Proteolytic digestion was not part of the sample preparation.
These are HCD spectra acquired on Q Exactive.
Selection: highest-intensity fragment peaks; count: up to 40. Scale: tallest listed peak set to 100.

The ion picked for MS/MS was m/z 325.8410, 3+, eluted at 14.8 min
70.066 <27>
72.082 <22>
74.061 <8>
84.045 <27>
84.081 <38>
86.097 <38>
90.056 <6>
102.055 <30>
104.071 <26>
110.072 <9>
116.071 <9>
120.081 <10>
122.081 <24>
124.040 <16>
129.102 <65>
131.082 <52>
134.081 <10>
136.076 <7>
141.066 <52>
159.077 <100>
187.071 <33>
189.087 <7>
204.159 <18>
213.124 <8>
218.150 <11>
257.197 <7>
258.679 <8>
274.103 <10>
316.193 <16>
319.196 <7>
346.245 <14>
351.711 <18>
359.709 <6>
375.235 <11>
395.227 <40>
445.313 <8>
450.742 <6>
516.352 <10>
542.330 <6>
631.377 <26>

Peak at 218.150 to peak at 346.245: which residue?
A residue mass of 128.095, that of lysine (K), matches the observed gap of 128.095.

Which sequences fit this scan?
{"GESADAVKKA": 0.99}

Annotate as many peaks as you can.
- 159.077: a2
- 395.227: y8^2
- 84.081: immonium K-NH3
- 187.071: b2
- 102.055: immonium E
- 84.045: immonium E-H2O
- 631.377: y6
- 72.082: immonium V
- 351.711: y7^2
- 316.193: y6^2
- 346.245: y3
- 218.150: y2
- 516.352: y5
- 274.103: b3
- 258.679: y5^2
- 445.313: y4
- 450.742: y9-H2O^2
- 90.056: y1

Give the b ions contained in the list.
b2 and b3.